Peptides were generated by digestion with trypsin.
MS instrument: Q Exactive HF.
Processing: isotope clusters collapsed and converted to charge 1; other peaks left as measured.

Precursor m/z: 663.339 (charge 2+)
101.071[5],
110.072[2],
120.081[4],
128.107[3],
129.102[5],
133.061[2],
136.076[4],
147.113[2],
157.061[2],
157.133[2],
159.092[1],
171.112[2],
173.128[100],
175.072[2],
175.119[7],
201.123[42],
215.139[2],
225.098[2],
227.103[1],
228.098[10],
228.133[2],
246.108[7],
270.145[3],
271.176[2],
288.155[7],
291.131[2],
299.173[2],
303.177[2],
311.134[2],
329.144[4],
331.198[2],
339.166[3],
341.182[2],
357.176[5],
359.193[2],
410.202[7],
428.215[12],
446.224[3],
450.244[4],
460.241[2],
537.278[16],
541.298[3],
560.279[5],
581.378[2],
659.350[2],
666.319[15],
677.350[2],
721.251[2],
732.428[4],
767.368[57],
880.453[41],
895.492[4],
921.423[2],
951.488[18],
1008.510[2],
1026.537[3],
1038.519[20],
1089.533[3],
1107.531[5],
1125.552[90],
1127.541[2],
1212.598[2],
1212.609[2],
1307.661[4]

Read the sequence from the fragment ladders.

The precursor, m/z 663.339 with charge state 2+, has neutral mass 1324.663 Da.

The y ladder begins at 19.018 (water plus a proton) and is read from the C-terminus:
y1 175.119: +156.101 = R
y2 303.177: +128.058 = Q
y3 450.244: +147.067 = F
y4 537.278: +87.034 = S
y5 666.319: +129.041 = E
y6 767.368: +101.049 = T
y7 880.453: +113.085 = L/I
y8 951.488: +71.035 = A
y9 1038.519: +87.031 = S
y10 1125.552: +87.033 = S
Delta (MH+ - last y): 200.12 = a gap that may be L/I + S, or T + V (this step gives no order)

Reading the b ions from the N-terminus, with a proton (1.007) as the start:
b2 201.123: +200.116 = a gap that may be L/I + S, or T + V (this step gives no order)
b3 288.155: +87.032 = S
b5 446.224: +158.069 = a gap that may be A + S, or G + T (this step gives no order)

Together the steps give [200.116]SSALTESFQR, with each open stretch written as its mass. L is written for L/I.

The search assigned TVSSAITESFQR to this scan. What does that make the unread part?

The gap of 200.116 is TV, calculated 200.116.
Calculated mass 1324.662 Da; observed 1324.663 Da.

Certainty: 99%
Ions assigned: a2 (173.128) | y10 (1125.552) | y6 (767.368) | b2 (201.123) | y7 (880.453) | y9 (1038.519) | y8 (951.488) | y4 (537.278) | y5 (666.319) | b5-18 (428.215) | internal SSA-18 (228.098) | internal SSA (246.108) | b3 (288.155) | y1 (175.119) | Q immonium (101.071) | b4-18 (357.176) | F immonium (120.081) | y3 (450.244) | b5 (446.224) | b6-18 (541.298) | b3-18 (270.145) | y2 (303.177) | internal SS-18 (157.061) | internal IT (215.139) | internal SSAI (359.193) | internal SS (175.072)